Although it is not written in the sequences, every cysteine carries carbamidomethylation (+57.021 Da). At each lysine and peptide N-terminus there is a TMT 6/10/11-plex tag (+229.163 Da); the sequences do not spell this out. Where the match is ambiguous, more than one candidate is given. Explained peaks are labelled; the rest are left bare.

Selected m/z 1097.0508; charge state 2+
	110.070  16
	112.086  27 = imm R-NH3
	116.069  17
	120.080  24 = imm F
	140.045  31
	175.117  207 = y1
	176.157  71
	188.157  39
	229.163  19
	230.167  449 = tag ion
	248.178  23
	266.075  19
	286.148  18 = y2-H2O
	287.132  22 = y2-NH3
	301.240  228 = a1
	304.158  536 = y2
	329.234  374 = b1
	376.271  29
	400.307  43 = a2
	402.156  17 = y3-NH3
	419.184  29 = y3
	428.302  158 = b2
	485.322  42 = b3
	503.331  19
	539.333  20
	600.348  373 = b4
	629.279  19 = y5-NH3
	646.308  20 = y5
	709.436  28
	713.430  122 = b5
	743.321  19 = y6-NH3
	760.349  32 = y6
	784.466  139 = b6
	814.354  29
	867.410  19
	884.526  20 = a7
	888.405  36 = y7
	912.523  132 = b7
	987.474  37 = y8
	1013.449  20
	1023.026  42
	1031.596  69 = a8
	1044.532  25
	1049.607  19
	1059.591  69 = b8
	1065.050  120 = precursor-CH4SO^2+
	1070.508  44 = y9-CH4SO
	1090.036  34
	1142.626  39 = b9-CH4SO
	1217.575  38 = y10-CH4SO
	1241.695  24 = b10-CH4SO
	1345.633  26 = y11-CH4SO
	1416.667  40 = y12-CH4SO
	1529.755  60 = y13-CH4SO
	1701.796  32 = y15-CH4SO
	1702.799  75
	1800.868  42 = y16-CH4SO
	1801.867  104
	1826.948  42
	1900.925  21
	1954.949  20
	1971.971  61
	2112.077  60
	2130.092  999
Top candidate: VVGDLAQFM(ox)VQNNLDER
How sure: 99%
Mods: oxidation on M9
Formula: C91[13C]4H154N25[15N]O31S
Calculated monoisotopic mass: 2192.1099 Da
Share of listed intensity explained: 66%
Bonds covered: 15 of 16
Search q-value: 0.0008
Protein match: Pyruvate carboxylase (NEMVEDRAFT_v1g159334, A7RIZ0)
Position in protein: 871-887
Order taken from the database: N13-L14

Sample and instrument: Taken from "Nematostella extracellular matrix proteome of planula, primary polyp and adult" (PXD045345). Sample from Nematostella vectensis. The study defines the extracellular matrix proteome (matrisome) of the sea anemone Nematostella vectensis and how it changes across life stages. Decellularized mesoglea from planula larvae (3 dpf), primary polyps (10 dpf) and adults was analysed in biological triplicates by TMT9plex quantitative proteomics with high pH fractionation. Conditions of this sample: material: decellularized mesoglea (extracellular matrix). Peptides were generated by digestion with trypsin. Instrument | Q Exactive.